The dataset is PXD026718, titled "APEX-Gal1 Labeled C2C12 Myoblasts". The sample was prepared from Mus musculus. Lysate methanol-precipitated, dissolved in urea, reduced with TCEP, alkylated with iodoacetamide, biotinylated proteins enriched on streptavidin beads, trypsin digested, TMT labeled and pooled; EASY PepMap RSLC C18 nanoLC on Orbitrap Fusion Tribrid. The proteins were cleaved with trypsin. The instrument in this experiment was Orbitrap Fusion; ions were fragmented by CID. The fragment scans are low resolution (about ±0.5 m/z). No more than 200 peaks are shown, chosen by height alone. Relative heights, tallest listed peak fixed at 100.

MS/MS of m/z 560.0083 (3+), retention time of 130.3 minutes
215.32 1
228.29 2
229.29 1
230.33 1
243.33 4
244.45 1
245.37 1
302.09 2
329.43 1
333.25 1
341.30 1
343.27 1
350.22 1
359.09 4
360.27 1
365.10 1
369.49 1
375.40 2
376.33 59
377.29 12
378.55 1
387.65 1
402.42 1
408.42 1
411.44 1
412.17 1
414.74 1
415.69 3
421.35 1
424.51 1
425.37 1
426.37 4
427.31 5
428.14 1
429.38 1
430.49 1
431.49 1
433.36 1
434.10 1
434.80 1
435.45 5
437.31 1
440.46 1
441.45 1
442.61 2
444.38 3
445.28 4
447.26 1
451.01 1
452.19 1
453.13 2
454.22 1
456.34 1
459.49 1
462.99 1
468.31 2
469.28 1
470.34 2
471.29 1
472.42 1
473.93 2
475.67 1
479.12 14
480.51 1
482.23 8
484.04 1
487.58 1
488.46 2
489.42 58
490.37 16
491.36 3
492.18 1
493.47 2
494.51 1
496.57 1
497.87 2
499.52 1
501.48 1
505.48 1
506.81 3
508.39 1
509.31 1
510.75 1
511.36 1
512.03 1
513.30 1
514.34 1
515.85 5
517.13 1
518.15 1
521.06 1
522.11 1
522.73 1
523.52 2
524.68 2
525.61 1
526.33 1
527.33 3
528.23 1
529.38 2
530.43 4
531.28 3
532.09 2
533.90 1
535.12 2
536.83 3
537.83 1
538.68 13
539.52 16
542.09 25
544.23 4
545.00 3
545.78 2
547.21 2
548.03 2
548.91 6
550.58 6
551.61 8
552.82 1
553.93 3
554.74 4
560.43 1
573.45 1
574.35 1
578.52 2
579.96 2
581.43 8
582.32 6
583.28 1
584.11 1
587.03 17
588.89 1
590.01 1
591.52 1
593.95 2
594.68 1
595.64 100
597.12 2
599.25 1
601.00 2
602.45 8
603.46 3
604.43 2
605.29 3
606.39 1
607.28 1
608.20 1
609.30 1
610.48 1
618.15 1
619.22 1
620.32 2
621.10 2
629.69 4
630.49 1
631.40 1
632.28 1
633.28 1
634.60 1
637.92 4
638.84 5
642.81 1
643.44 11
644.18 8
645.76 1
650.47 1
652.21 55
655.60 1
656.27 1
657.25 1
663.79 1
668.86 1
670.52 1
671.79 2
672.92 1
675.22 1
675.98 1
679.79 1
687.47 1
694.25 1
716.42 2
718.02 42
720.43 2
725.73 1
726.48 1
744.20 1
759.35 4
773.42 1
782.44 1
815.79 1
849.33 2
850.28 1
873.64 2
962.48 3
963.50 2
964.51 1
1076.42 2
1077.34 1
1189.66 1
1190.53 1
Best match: VQHLELELNLLK[+229.1629]
Confidence in the match: confident, 99%
Elemental formula: C74[13C]4H133N18[15N]O21
Matched intensity: 43%
Species: Mus musculus
Observed mass: 1677.003 Da
Residues the ladder does not order: V1-L8
Explained peaks: [(376.33, "y1"), (377.29, "y1 13C"), (489.42, "y2"), (490.37, "y2 13C"), (538.68, "b9++"), (595.64, "b10++"), (602.45, "y3"), (603.46, "y3 13C"), (652.21, "b11++"), (716.42, "y4"), (962.48, "b8"), (963.50, "b8 13C")]